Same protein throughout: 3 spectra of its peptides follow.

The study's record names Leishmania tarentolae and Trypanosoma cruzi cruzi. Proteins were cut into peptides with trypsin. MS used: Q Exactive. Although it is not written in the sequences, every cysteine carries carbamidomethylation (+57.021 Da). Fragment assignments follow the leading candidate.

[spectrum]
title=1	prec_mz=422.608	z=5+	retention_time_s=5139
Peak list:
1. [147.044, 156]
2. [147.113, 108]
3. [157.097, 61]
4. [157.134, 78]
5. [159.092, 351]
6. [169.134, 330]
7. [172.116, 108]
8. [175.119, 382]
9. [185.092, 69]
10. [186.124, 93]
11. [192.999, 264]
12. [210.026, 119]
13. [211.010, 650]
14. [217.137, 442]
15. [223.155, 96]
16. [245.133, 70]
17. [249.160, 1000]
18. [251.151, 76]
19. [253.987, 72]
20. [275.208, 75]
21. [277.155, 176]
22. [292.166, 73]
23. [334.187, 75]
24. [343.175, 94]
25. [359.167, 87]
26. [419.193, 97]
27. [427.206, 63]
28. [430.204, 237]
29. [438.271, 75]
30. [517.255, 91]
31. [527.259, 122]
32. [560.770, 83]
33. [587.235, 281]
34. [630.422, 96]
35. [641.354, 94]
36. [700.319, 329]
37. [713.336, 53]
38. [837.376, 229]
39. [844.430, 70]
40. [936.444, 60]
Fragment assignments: y1 175.12; y3 427.21; y4 587.24; y5 700.32; y6 837.38; y6²⁺ 419.19; y7 936.44; y8²⁺ 517.26; y9²⁺ 560.77; b2 277.16; a2 249.16; int(SP-CO) 157.10; int(SP) 185.09; int(HI-CO) 223.16; int(HI) 251.15; int(PVH) 334.19; int(SRD) 359.17; int(ASRD) 430.20; W immonium 159.09
Match: YLASRDPWSPVHICHDR [99%]

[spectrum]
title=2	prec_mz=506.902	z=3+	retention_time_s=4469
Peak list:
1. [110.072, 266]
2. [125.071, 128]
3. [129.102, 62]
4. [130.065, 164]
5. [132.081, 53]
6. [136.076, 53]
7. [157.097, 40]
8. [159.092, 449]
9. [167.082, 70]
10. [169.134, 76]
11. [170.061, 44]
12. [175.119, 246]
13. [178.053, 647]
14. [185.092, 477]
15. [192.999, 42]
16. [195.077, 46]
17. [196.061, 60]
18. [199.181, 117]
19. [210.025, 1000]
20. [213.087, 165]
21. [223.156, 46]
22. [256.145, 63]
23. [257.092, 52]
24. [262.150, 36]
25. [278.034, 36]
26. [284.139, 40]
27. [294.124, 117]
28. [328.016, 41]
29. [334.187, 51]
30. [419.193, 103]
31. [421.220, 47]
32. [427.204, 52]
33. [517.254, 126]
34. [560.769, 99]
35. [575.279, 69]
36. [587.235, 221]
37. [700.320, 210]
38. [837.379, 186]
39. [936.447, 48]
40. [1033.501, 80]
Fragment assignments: y1 175.12; y3 427.20; y4 587.24; y4²⁺ 294.12; y5 700.32; y6 837.38; y6²⁺ 419.19; y7 936.45; y8 1033.50; y8²⁺ 517.25; y9²⁺ 560.77; b2 213.09; b2-H2O 195.08; a2 185.09; int(PW-CO) 256.15; int(PW) 284.14; int(PVH) 334.19; int(SPVH) 421.22; H immonium 110.07; W immonium 159.09
Match: DPWSPVHICHDR [99%]

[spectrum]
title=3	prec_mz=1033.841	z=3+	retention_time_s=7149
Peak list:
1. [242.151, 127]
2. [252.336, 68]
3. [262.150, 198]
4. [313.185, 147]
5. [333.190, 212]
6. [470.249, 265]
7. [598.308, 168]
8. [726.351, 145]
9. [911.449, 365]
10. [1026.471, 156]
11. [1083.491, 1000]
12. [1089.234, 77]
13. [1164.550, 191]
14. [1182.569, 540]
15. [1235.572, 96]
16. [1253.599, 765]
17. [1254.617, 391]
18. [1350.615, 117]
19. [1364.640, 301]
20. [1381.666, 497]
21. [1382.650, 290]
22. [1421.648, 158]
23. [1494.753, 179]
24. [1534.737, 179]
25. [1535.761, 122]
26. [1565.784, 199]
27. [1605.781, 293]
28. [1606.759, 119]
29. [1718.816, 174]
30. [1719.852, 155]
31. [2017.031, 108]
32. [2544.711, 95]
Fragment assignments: y2 262.15; y3 333.19; y4 470.25; y5 598.31; y8 911.45; y9 1026.47; y10 1083.49; y11 1182.57; y12 1253.60; y13 1381.67; y14 1494.75; y15 1565.78; b11 1164.55; b12 1235.57; b13 1350.62; b14 1421.65; b15 1534.74; b16 1605.78; b20 2017.03; y13-NH3 1364.64; int(IQ) 242.15
Match: GVATGCRYGELADALAIQAVGDGQQQHASR [99%]

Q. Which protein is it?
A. Uncharacterized protein (LtaPh_1504100, A0A640KC04, Leishmania tarentolae).

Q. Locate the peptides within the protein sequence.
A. YLASRDPWSPVHICHDR (386-402), DPWSPVHICHDR (391-402), GVATGCRYGELADALAIQAVGDGQQQHASR (522-551).

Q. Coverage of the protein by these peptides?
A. Coverage: 47 of 686 residues, 7%.